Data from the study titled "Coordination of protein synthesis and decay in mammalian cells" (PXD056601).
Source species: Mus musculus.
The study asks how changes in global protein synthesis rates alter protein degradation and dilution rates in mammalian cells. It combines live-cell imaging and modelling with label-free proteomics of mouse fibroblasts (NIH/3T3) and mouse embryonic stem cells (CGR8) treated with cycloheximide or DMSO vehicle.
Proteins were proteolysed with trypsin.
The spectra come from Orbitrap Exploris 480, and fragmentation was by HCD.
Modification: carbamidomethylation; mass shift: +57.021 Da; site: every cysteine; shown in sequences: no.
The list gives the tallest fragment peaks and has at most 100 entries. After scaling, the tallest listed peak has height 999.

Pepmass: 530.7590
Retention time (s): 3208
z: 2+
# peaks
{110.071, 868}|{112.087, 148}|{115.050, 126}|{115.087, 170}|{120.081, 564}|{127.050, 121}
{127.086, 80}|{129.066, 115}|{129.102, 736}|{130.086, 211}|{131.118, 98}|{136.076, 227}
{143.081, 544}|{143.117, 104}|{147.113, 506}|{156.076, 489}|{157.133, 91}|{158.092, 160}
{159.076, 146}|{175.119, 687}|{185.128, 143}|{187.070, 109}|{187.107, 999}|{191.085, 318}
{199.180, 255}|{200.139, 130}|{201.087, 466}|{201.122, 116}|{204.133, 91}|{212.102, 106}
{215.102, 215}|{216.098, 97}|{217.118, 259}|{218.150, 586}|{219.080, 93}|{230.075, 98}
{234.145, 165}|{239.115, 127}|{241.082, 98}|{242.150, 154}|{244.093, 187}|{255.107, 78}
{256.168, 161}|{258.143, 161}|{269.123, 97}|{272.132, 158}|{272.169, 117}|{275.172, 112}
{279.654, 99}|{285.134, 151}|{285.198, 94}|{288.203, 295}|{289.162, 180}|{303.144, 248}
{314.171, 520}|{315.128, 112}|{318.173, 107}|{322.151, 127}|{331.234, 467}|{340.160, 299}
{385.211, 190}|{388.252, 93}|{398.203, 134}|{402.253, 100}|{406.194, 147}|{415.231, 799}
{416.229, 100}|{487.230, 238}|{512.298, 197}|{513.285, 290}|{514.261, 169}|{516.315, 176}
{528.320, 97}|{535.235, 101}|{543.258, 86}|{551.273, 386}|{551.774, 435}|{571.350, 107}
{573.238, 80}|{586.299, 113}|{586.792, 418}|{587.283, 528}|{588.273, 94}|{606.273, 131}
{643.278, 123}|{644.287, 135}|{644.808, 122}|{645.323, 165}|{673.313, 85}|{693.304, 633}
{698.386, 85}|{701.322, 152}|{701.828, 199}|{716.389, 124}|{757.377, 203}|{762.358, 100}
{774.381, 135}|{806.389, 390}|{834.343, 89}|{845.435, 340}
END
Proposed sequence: SMNEAIPNGK 0.90
Mods: none | Formula: C43H73N13O16S | Calculated mass: 1059.5019 Da | Cleavages seen: 6 of 9 | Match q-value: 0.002 | Taxon: Mus musculus | Observed mass: 1059.503 Da | Stretches of unproven order: S1-M2, N3-A5
Assigned peaks:
| m/z | ion |
|---|---|
| 187.107 | y2-NH3 |
| 415.231 | y4 |
| 129.102 | y1-H2O |
| 147.113 | y1 |
| 191.085 | a2 |
| 130.086 | y1-NH3 |
| 398.203 | y4-NH3 |
| 318.173 | y3 |
| 528.320 | y5 |
| 219.080 | b2 |
| 204.133 | y2 |
Further peaks fit a co-eluting peptide: AAIISAEGDSK (2+), giving b2 143.081, y2 234.145, b3 256.168, y4 406.194, y5 535.235, y6 606.273, y7 693.304, y8 806.389